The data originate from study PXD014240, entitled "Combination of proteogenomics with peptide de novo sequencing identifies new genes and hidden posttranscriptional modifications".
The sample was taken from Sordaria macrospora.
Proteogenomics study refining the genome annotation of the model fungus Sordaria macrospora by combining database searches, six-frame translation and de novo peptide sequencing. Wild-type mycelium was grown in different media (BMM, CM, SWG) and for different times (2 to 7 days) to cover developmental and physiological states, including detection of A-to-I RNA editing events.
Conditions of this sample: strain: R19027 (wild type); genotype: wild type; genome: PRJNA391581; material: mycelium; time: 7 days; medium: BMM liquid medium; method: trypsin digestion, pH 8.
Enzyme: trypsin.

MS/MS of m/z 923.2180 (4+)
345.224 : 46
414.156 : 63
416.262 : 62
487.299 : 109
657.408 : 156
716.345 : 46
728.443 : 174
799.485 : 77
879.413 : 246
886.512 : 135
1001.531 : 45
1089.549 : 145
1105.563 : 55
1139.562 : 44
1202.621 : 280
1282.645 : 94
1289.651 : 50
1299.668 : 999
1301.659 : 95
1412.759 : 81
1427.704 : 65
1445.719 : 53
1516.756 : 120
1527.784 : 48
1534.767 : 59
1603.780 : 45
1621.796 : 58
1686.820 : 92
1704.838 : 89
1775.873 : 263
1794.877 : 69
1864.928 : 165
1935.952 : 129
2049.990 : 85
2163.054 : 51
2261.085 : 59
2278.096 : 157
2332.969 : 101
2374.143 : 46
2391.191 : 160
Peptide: HLAQHEYPLLSSSASTAAANLDLPSNDSAAGLAAGLR
Reliability: 99%
Mods: none; Formula: C158H253N47O55; Calculated mass: 3688.8445 Da; Error: -0.4 ppm; Backbone bonds with an ion: 21 of 36; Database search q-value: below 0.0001; Source protein: Glutathione synthetase (SMACR_05364, A0A8S8ZJJ5); Protein positions: 171-207; Taxon: Sordaria macrospora; Precursor neutral mass: 3688.843 Da
Assignments:
- 345.224: y3 +GLR
- 416.262: y4 +A
- 487.299: y5 +A
- 657.408: y7 +GL
- 728.443: y8 +A
- 799.485: y9 +A
- 886.512: y10 +S
- 1001.531: y11 +D
- 1299.668: y14 +PSN
- 1412.759: y15 +L
- 1527.784: y16 +D
- 716.345: b6
- 879.413: b7 +Y
- 1089.549: b9 +PL
- 1202.621: b10 +L
- 1289.651: b11 +S
- 1534.767: b14 +SSA
- 1621.796: b15 +S
- 1864.928: b18 +TAA
- 1935.952: b19 +A
- 2049.990: b20 +N
- 2163.054: b21 +L
- 2278.096: b22 +D
- 1139.562: b22++
- 2391.191: b23 +L
- 1282.645: y14-NH3
- 1105.563: y24-NH3++
- 1445.719: b13-H2O
- 1516.756: b14-H2O
- 1603.780: b15-H2O
- 1704.838: b16-H2O
- 1775.873: b17-H2O
- 2261.085: b22-NH3
- 2374.143: b23-NH3